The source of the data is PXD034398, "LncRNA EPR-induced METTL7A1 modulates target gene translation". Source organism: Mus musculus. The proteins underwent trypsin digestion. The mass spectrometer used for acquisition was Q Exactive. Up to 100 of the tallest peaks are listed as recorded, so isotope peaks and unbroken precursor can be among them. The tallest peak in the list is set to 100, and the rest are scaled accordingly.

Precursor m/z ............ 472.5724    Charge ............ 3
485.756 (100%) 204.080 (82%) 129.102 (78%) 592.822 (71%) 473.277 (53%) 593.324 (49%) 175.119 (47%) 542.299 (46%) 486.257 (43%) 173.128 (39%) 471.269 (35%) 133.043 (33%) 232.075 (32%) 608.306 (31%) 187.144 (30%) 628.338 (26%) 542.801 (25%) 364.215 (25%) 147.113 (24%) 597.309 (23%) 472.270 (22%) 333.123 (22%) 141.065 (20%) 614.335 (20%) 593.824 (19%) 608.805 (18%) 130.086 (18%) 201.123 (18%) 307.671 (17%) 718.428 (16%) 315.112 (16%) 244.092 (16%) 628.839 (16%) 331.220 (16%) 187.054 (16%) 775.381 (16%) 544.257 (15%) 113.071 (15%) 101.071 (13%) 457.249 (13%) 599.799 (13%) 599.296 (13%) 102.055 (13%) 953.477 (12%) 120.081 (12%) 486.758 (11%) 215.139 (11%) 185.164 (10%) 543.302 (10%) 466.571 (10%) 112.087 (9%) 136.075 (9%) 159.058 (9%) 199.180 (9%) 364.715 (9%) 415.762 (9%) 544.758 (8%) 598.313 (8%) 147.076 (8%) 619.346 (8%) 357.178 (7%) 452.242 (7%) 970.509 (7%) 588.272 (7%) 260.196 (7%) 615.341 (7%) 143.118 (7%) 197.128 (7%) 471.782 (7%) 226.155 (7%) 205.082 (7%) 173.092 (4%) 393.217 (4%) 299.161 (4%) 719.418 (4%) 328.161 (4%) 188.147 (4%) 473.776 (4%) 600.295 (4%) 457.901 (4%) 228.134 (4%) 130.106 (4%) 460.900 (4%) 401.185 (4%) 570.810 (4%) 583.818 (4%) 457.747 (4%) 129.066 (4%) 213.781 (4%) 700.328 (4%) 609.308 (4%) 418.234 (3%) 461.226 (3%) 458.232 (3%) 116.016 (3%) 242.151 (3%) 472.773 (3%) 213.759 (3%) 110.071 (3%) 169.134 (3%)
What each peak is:
y9^2 485.76
a2 204.08
y11^2 592.82
y11^2+i 593.32
y1 175.12
y10^2 542.30
y9^2+i 486.26
a1 133.04
b2 232.08
internal-TL-CO 187.14
y12^2 628.34
y10^2+i 542.80
y6^2 364.22
y5-NH3 597.31
b3 333.12
y5 614.34
y11^2+2i 593.82
y5^2 307.67
b3-H2O 315.11
internal-GGE 244.09
y12^2+i 628.84
y2 331.22
y8^2 457.25
E immonium 102.06
y9-NH3 953.48
y9^2+2i 486.76
internal-TL 215.14
y10^2+2i 543.30
precursor-H2O^3 466.57
R-NH3 immonium 112.09
y6^2+i 364.72
y5-NH3+i 598.31
internal-LGGE 357.18
y9 970.51
y5+i 615.34
internal-TL-H2O 197.13
a2+i 205.08
internal-AT 173.09
y5-NH3^2 299.16
internal-TL-CO+i 188.15
internal-LGG 228.13
y11-H2O^2 583.82
y8^2+i 457.75
Peptide candidates:
1. C(+57.02)ATLGGELPGERR [99%]
Molecular formula: C57H98N20O20S | Calculated mass: 1414.6987 Da | Precursor error: -2.3 ppm | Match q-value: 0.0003 | Protein match: RIKEN cDNA 2900026A02 gene (2900026A02Rik, A0A1B0GR85) | Residues: 529-541 | Taxon: Mus musculus